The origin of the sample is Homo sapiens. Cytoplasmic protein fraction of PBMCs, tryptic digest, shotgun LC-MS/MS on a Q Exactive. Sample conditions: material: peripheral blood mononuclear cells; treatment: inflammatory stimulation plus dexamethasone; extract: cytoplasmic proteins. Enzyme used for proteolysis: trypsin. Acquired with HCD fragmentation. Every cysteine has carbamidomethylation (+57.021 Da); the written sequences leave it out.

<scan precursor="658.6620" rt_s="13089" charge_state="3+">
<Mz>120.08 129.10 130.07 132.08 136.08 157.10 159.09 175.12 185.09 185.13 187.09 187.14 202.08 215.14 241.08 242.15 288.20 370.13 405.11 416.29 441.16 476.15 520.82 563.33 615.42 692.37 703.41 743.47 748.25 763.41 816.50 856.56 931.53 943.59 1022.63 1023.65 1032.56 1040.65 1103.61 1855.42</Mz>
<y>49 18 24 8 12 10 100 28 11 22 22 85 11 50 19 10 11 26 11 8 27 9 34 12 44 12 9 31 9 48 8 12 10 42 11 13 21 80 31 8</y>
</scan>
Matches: {"NSACEDAWPSLQTLILR": "99%"}
Mass error: -1.8 ppm; Bonds covered: 9 of 16; From protein: Toll-like receptor 2 (TLR2, O60603); Taxon: Homo sapiens; Stretches of unproven order: N1-S2, A3-A7, T13-I15
Assigned peaks:
immonium W 159.09
int TL-CO 187.14
y9 1040.65
int TL 215.14
y5 615.42
y8 943.59
y9(2+) 520.82
y6 743.47
y1 175.12
y9-H2O M+1 1023.65
y7 856.56
y9-H2O 1022.63
y2 288.20
int CED 405.11
b2 202.08
int PS 185.09
int LQ 242.15
int PS-CO 157.10
b7 748.25
int ACED 476.15